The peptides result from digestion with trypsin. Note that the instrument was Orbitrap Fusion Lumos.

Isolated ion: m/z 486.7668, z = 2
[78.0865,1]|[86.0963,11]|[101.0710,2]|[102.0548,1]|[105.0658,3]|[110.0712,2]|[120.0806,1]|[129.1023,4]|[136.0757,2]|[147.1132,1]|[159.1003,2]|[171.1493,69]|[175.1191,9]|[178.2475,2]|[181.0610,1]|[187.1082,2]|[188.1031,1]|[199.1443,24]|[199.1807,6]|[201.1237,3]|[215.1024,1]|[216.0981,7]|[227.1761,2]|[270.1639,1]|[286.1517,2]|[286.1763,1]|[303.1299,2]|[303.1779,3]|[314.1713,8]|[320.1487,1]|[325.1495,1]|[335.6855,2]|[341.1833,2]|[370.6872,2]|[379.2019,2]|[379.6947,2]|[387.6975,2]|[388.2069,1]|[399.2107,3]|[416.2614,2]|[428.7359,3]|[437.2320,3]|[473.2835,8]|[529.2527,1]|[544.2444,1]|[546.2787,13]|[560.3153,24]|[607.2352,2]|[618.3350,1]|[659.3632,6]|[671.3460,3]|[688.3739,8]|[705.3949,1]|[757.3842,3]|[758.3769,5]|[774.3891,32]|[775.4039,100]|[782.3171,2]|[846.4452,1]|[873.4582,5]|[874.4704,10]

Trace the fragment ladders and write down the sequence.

With m/z 486.7668 and charge 2+, the precursor has a neutral mass of 971.519 Da.

y series, read from the C-terminus, starting from water plus a proton (19.018):
y1 175.1191: +156.1013 = R
y3 399.2107: +224.0916 = a gap that may be H + S (this step gives no order)
y4 546.2787: +147.0680 = F
y5 659.3632: +113.0845 = L/I
y6 774.3891: +115.0259 = D
y7 873.4582: +99.0691 = V
Final y -> MH+: 99.07 = V

Here is the b series, read from the N-terminus and starting from a proton (1.007):
b2 199.1443: +198.1370 = a mass that would fit V + V
b3 314.1713: +115.0270 = D

Result: VVDLF[224.0916 Da]R, incomplete where a mass is shown. L stands for leucine or isoleucine, which have the same mass.

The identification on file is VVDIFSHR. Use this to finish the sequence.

SH weighs 224.091, for the gap of 224.0916.
The peptide's calculated mass is 971.519 Da.

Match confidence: very strong
Assignments: 175.1191 y1 | 399.2107 y3 | 546.2787 y4 | 659.3632 y5 | 774.3891 y6 | 387.6975 y6^2 | 873.4582 y7 | 437.2320 y7^2 | 199.1443 b2 | 314.1713 b3 | 529.2527 y4-NH3 | 171.1493 a2 | 286.1763 a3 | 187.1082 int(VD-CO) | 215.1024 int(VD) | 86.0963 imm(L/I) | 110.0712 imm(H) | 120.0806 imm(F)